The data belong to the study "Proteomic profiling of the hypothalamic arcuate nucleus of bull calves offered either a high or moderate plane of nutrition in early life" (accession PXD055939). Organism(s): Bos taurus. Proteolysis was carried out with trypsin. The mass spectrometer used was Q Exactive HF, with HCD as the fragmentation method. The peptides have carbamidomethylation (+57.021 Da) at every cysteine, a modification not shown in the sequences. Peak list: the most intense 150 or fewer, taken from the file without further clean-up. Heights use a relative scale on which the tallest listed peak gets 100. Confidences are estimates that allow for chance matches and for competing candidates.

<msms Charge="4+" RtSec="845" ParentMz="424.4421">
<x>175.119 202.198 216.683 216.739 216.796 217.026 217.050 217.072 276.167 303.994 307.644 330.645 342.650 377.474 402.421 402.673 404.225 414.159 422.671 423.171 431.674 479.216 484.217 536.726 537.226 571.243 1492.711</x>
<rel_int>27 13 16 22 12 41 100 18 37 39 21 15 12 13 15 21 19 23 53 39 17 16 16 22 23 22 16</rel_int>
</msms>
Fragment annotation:
b7-H2O++ 422.671
b7-H2O++ 13C 423.171
y2 276.167
y1 175.119
b9-H2O++ 13C 537.226
b9-H2O++ 536.726
y3 404.225
b7++ 431.674
b8-H2O++ 479.216
b5++ 330.645
Peptide candidates:
* EQHQHSDLDSNQTR (confidence 0.90)
Modified residues: none | Calculated mass: 1693.7404 Da | Intensity explained: 39% | Backbone bonds with an ion: 5 of 13 | Protein's organism: Bos taurus | Order not shown by the fragments: E1-H5, S6-D7, L8-N11